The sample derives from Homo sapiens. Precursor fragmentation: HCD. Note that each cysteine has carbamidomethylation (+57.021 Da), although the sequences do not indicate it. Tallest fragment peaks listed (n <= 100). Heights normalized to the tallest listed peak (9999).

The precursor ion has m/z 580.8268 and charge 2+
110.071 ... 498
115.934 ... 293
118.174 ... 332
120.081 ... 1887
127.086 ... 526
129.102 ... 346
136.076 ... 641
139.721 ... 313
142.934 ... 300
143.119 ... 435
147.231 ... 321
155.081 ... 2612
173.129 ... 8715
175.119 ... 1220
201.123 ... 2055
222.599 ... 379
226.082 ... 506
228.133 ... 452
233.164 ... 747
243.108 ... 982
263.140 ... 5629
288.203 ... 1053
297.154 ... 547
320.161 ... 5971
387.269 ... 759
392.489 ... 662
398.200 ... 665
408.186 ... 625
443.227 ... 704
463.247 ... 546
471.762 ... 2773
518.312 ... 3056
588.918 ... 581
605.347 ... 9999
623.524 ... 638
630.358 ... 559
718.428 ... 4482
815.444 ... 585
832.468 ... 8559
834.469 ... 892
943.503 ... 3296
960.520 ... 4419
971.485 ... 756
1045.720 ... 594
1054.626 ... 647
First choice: SLQNLSMVLR
Reliability: 0.99
Runners-up: none close
Molecular formula: C49H89N15O15S
Calculated monoisotopic mass: 1159.6383 Da
Matched intensity: 64%
Backbone bonds with an ion: 8 of 9
Protein match: Tetratricopeptide repeat protein 5 (TTC5, Q8N0Z6)
Matched peaks:
| m/z | ion |
|---|---|
| 605.347 | y5 |
| 173.129 | a2 |
| 832.468 | y7 |
| 718.428 | y6 |
| 960.520 | y8 |
| 943.503 | y8-17 |
| 518.312 | y4 |
| 471.762 | y8-18(2+) |
| 201.123 | b2 |
| 175.119 | y1 |
| 288.203 | y2 |
| 243.108 | int(QN) |
| 387.269 | y3 |
| 443.227 | b4 |
| 815.444 | y7-17 |
| 228.133 | int(NL) |